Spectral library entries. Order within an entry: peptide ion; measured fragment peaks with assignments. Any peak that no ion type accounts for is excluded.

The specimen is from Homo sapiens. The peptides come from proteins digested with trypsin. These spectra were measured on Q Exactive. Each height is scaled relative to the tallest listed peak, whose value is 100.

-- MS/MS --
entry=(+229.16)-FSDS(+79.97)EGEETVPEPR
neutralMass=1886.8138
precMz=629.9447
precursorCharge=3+
     Mass  Int. (%) annotation
-----------------------------
   112.09         3 immonium R-NH3
   157.11         2    y1-H2O
   158.09         5    y1-NH3
   159.08         5 int. EG-CO
   169.06         2 int. EG-H2O
   175.12        28        y1
   187.07        13   int. EG
   199.11         7 int. PE-CO
   213.09         9 int. ET-H2O
   227.10         8   int. PE
   230.17        16 cleaved tag
   231.10         2   int. ET
   241.08         7 int. EE-H2O
   249.64         8      y4^2
   254.16         3    y2-H2O
   255.14        33    y2-NH3
   259.09         3   int. EE
   272.17       100        y2
   349.24         5        a1
   377.24        14        b1
   383.20         2    y3-H2O
   401.21         3        y3
   436.28         2        a2
   446.26         3    b2-H2O
   464.27        11        b2
   481.24         5    y4-NH3
   498.27        67        y4
   561.29         3    b3-H2O
   579.30        21        b3
   597.34        10        y5
   648.32        19  b4-H3PO4
   698.38        17        y6
   777.36        28  b5-H3PO4
   809.41         4    y7-H2O
   827.42         8        y7
   834.38        28  b6-H3PO4
   932.36         4        b6
   963.42        18  b7-H3PO4
  1061.40         2        b7
  1092.47         6  b8-H3PO4
  1193.52         2  b9-H3PO4
Confidence in the match: 0.99